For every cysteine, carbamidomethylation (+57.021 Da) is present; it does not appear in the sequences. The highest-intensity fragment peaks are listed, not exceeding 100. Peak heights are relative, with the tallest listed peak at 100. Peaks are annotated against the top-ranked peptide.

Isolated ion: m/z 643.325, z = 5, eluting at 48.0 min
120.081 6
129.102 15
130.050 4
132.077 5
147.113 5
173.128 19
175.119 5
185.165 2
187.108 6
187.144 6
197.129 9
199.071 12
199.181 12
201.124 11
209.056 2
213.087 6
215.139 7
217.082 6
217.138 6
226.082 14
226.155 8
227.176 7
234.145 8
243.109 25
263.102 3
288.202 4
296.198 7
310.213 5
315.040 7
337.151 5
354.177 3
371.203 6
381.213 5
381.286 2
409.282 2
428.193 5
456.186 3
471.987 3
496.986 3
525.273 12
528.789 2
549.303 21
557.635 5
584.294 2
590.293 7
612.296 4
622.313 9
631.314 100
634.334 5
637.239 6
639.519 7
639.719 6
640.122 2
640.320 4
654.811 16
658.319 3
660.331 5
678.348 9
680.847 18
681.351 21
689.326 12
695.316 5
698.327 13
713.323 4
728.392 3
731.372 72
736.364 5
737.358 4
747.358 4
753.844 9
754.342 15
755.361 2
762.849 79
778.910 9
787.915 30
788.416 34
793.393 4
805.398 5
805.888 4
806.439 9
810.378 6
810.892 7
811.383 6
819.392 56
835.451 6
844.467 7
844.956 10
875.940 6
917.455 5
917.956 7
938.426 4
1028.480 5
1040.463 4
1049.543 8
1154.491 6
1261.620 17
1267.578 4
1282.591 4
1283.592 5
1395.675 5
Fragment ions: y_1 +K = 147.113; y_2 +S = 234.145; y_3 +F = 381.213; y_5 +PA = 549.303; y_6 +E = 678.348; y_7 +K = 806.439; y_9 +GW = 1049.543; y_9 2+ = 525.273; y_11 +PD = 1261.620; y_11 2+ = 631.314; y_12 2+ +V = 680.847; y_13 2+ +T = 731.372; y_14 2+ +L = 787.915; b_2 +NQ = 243.109; b_3 +K = 371.203; b_10 2+ = 590.293; b_11 2+ +E = 654.811; b_12 2+ +S = 698.327; b_13 2+ +E = 762.849; b_14 2+ +L = 819.392; b_15 2+ +L = 875.940; b_15 3+ = 584.294; y_1-H2O = 129.102; y_6-H2O = 660.331; y_11-H2O 2+ = 622.313; y_14-H2O 2+ = 778.910; y_15-H2O 2+ = 835.451; b_2-NH3 = 226.082; b_3-NH3 = 354.177; b_12-H2O 2+ = 689.326; b_13-H2O 2+ = 753.844; b_13-NH3 2+ = 754.342; b_14-H2O 2+ = 810.378; b_16-H2O 2+ = 917.455; p-H2O 5+ = 639.519; p-NH3 5+ = 639.719; internal-TV-CO = 173.128; internal-LT-CO = 187.144; internal-VP = 197.129; internal-ES-H2O = 199.071; internal-LL-CO = 199.181; internal-TV = 201.124; internal-PD = 213.087; internal-LT = 215.139; internal-ES = 217.082; internal-KP = 226.155; internal-LL = 227.176; internal-PDGW = 456.186; internal-PDGWKE = 713.323; F immonium = 120.081; y_12 2+ M+1 = 681.351; y_14 2+ M+1 = 788.416; b_16-H2O 2+ M+1 = 917.956
ID: NQKPKPENQDESELLTVPDGWKEPAFSK at M+1 (confidence 90%)
Formula: C142H219N37O48; Explained intensity: 79%; Bond coverage: 17 of 27; Species: Homo sapiens; Observed mass: 3211.589 Da (M+1 peak); Residues the ladder does not order: N1-Q2, P4-D10, P18-D19, G20-W21, P24-A25

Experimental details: In terms of species, the sample is from Homo sapiens. The peptides come from proteins digested with trypsin. Fragment ions were generated by HCD.